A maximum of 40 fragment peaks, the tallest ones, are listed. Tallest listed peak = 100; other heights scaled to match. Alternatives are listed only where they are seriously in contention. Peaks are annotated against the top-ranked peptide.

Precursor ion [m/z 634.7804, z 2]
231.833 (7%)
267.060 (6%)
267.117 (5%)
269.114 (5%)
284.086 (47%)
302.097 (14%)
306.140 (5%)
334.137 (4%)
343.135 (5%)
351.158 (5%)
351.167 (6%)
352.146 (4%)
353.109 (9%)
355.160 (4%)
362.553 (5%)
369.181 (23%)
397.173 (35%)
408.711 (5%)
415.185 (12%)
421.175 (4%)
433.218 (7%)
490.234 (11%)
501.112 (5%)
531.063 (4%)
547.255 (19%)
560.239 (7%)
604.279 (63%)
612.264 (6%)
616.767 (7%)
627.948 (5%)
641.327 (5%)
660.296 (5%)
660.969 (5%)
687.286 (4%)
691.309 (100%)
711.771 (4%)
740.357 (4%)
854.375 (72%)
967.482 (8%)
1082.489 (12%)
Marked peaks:
m/z 284.086: b2-H2O
m/z 302.097: b2
m/z 397.173: b3-H2O
m/z 415.185: b3
m/z 433.218: y5
m/z 490.234: y6
m/z 547.255: y7
m/z 560.239: b4-H2O
m/z 604.279: y8
m/z 691.309: y9
m/z 854.375: y10
m/z 1082.489: y12
Putative peptide: [Carbamidomethyl]-EDIYSGGGGGGSR
Estimated probability: 40%
Alternatives: E[Carbamidomethyl]DIYSGGGGGGSR, 35%; ED[Carbamidomethyl]IYSGGGGGGSR, 10%
The doubt is over which residue is modified.
Source protein: Heterogeneous nuclear ribonucleoprotein A0 (HNRNPA0, Q13151)
Protein positions: 177-189
Organism: Homo sapiens
Measured neutral mass: 1267.546 Da

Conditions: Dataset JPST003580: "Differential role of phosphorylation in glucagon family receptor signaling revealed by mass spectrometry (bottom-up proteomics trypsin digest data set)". Sample origin: Homo sapiens. Recorded for this sample: strain: FreeStyle 293-F; material: cells; treatment: biotinylated GCGR agonist; dose: 1 µM; time: 10 min. Peptides were produced with trypsin as the protease.